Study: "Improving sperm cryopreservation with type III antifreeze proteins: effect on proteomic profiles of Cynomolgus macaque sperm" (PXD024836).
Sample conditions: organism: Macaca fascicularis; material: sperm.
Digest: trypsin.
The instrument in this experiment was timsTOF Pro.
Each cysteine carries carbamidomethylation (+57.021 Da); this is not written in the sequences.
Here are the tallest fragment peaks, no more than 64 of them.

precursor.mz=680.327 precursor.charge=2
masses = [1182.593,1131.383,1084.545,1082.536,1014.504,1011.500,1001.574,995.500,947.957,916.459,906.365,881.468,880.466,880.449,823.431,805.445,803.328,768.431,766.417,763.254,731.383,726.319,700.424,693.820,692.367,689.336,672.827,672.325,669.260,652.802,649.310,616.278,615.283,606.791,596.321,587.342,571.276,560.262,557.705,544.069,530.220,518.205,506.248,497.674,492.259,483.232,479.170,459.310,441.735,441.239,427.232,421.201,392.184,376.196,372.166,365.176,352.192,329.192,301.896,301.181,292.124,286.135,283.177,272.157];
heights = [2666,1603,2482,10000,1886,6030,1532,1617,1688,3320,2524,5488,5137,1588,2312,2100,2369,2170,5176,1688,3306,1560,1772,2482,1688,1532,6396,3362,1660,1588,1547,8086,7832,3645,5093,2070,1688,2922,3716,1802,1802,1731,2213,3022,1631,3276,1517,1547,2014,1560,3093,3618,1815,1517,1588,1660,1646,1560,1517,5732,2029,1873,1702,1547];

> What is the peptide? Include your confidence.
- TLHMIGLGGMAVC	99%

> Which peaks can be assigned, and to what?
- 352.19: b3
- 483.23: b4
- 506.25: b10++
- 596.32: b5
- 766.42: b7
- 823.43: b8
- 880.47: b9
- 881.47: b9 M+1
- 1011.50: b10
- 1082.54: b11

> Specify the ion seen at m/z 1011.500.
m/z 1011.500 = b10; the first 10 residues (TLHMIGLGGM), charge 1+.

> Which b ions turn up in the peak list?
b3, b4, b5, b7, b8, b9, b10 and b11.

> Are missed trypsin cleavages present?
Zero.